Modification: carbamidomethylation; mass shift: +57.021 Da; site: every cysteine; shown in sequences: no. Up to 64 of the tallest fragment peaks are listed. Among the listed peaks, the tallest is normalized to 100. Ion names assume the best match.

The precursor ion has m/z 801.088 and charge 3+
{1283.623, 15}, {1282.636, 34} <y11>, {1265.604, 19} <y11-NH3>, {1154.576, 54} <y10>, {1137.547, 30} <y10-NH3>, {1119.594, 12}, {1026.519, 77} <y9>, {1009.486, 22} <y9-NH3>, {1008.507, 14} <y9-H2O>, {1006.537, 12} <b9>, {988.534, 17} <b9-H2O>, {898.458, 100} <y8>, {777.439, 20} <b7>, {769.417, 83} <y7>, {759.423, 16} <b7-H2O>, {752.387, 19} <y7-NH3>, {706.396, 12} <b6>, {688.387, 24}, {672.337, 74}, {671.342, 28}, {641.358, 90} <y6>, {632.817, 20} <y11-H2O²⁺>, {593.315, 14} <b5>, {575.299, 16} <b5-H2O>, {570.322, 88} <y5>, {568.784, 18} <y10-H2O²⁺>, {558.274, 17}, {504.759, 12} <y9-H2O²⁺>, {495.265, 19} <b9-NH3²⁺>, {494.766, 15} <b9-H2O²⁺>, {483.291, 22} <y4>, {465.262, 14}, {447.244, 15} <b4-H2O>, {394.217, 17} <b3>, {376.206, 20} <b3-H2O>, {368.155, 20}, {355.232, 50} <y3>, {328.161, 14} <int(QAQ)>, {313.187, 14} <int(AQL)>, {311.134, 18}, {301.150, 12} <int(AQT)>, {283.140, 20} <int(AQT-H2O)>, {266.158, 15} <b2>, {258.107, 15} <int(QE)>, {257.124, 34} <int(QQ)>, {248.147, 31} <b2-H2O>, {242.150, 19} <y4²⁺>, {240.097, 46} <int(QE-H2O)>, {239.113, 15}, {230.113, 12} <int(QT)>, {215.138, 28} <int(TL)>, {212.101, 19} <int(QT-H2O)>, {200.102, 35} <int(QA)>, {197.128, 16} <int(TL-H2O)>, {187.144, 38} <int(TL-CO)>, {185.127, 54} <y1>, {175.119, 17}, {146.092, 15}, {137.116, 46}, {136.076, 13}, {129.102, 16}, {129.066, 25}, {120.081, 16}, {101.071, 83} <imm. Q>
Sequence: EK[Label:13C(6)15N(2)]QAQLAQTLQQQEQASQGLR[Label:13C(6)15N(4)] (firm, 99%)
Mods: a heavy SILAC label on K2 and a heavy SILAC label on R21
Formula: C86[13C]12H167N27[15N]6O36
Backbone bonds with an ion: 16 of 20
Precursor neutral mass: 2400.242 Da

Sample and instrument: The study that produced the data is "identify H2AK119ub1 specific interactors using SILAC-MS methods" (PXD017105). Biological source: Homo sapiens. The study seeks nuclear proteins that bind specifically to nucleosomes carrying H2A lysine 119 monoubiquitination. Immobilised unmodified H2A or H2AK119ub1 mononucleosomes were incubated with SILAC light or heavy 293T nuclear extracts, and the pull-downs were combined and analysed in forward and label-swapped reverse experiments, each in duplicate. Sample conditions: strain: HEK293T; material: nuclear extract pull-down; extract: mononucleosome pull-down, in-gel digest; bait: H2AK119ub1 mononucleosome and unmodified H2A mononucleosome mixed. The proteins had been digested by trypsin. Recorded with HCD fragmentation (instrument: Q Exactive).